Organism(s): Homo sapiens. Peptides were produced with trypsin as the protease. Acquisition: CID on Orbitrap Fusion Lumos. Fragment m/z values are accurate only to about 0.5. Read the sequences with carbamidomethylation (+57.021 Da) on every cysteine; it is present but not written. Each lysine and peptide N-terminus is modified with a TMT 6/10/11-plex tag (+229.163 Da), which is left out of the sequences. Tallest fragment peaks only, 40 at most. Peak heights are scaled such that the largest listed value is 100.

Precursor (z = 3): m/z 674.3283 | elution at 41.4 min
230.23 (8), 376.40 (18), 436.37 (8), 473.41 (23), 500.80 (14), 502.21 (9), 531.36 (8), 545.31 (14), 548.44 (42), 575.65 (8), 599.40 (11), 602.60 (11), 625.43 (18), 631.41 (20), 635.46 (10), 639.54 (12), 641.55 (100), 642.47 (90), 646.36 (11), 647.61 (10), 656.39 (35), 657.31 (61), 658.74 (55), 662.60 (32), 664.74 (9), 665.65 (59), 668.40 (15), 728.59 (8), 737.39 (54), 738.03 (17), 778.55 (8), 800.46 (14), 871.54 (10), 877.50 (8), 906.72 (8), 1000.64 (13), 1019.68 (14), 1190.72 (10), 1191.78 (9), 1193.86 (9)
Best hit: AETPTAAEDDNEGDK, 0.99
PTMs: only the fixed ones | Precursor error: -0.4 ppm | Explained intensity: 27% | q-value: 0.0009 | Measured neutral mass: 2019.963 Da
Marked peaks:
ion	m/z
b12²⁺	737.39
y3	548.44
y2-H2O	473.41
y1	376.40
parent-H2O³⁺	668.40
b6	800.46
b8²⁺	500.80
b8	1000.64
y9-H2O²⁺	602.60
b7	871.54
b7²⁺	436.37
b12-H2O²⁺	728.59
y6	906.72